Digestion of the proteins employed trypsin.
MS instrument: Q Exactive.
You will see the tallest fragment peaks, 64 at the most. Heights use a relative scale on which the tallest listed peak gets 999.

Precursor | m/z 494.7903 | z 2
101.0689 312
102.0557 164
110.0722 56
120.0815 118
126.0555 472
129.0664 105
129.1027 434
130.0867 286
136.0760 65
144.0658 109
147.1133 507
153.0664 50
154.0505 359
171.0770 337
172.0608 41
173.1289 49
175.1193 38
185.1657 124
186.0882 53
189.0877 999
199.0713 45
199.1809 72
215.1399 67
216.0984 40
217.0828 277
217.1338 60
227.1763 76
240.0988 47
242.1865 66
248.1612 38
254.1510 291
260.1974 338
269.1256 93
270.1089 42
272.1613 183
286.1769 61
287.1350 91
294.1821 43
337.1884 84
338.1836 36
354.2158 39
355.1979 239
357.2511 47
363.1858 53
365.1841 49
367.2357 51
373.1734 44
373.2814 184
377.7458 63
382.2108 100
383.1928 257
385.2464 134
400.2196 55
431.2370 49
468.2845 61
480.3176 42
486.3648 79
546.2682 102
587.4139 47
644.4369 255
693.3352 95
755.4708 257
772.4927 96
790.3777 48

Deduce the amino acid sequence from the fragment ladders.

The neutral mass of the precursor (m/z 494.7903, 2+) is 987.566 Da.

From a start of water plus a proton (19.018), the y ions read from the C-terminal end:
y1 147.1133: +128.0955 = K
y2 260.1974: +113.0841 = L/I
y3 373.2814: +113.0840 = L/I
y4 486.3648: +113.0834 = L/I
y5 587.4139: +101.0491 = T
y6 644.4369: +57.0230 = G
y7 772.4927: +128.0558 = Q
The last y ion falls 216.08 short of MH+, which corresponds to a gap that fits D + T, or E + S (order open)

What the steps support is [216.08]QGTLLLK; they leave the rest open. L stands for leucine or isoleucine, which have the same mass.

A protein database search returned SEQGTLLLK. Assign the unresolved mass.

Gap 216.08 -> SE (216.075)
Its calculated mass is 987.560 Da, and the precursor gives 987.566.

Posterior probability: 99%
Fragment assignments:
imm E: 102.0557
y1-H2O: 129.1027
y1-NH3: 130.0867
y1: 147.1133
a2: 189.0877
b2-H2O: 199.0713
b2: 217.0828
y2-H2O: 242.1865
internal GTL-H2O: 254.1510
y2: 260.1974
internal QGT-H2O: 269.1256
internal GTL: 272.1613
internal QGT: 287.1350
y3: 373.2814
y7-H2O++: 377.7458
internal GTLL: 385.2464
internal QGTL: 400.2196
y4: 486.3648
y5: 587.4139
y6: 644.4369
y7-NH3: 755.4708
y7: 772.4927